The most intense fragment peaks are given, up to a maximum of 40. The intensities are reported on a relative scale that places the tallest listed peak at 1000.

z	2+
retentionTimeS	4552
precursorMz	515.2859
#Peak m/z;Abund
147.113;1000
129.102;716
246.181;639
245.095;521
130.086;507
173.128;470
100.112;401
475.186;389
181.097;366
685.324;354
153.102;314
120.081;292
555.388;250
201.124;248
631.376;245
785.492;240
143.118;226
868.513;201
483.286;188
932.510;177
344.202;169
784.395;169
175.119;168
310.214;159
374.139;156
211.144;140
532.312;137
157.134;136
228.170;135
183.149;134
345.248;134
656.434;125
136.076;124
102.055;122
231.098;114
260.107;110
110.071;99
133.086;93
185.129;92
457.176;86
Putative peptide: PM[+15.9949]ETPLVVK (high, 99%)
PTMs: oxidation on M2
Molecular formula: C46H80N10O14S
Monoisotopic mass: 1028.5576 Da
Error: -0.4 ppm
Matched intensity: 66%
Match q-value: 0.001
From protein: Serpin A12 (SERPINA12, Q8IW75)
Organism: Homo sapiens
Peak assignments: Imm-E at 102.055, y1-H2O at 129.102, y1-NH3 at 130.086, y1 at 147.113, b2-CH4SO at 181.097, int. PL-CO at 183.149, int. PL at 211.144, y2-H2O at 228.170, int. ET at 231.098, b2 at 245.095, y2 at 246.181, int. PLV at 310.214, y3 at 345.248, b3 at 374.139, b4-H2O at 457.176, b4 at 475.186, precursor-CH4SO^2 at 483.286, y5 at 555.388, y6 at 656.434, b6 at 685.324, b7 at 784.395, y8-CH4SO at 868.513, y8 at 932.510

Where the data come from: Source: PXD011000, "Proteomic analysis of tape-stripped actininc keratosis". The sample derives from Homo sapiens. Sample details: material: skin stratum corneum (tape strip); clinical group: normal skin. Digest: trypsin. MS/MS on Q Exactive, fragmentation by HCD.